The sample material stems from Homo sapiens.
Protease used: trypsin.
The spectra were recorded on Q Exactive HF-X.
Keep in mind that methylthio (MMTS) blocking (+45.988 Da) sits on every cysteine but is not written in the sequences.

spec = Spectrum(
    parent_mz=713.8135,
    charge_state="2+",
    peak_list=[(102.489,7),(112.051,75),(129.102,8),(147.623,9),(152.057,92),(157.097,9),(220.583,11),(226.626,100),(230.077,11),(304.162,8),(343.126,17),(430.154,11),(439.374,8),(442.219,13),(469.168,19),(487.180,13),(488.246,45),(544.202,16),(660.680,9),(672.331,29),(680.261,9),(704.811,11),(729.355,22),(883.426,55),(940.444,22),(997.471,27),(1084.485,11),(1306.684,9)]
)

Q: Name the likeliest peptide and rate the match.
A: (+42.01)-ANDSGGPGGPSPSER 0.99

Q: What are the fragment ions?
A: 304.16: y2; 488.25: y4; 672.33: y6; 729.36: y7; 883.43: y9; 442.22: y9++; 940.44: y10; 997.47: y11; 343.13: b3; 430.15: b4; 487.18: b5; 544.20: b6; 469.17: b5-H2O; 680.26: b8-H2O; 704.81: precursor-H2O++; 230.08: ND internal

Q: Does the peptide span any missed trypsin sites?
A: No.

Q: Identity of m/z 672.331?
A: Identity of m/z 672.331: y6 - the last 6 residues (PSPSER), charge 1+.

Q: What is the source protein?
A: Egl nine homolog 1 (EGLN1, Q9GZT9), residues 2 to 16.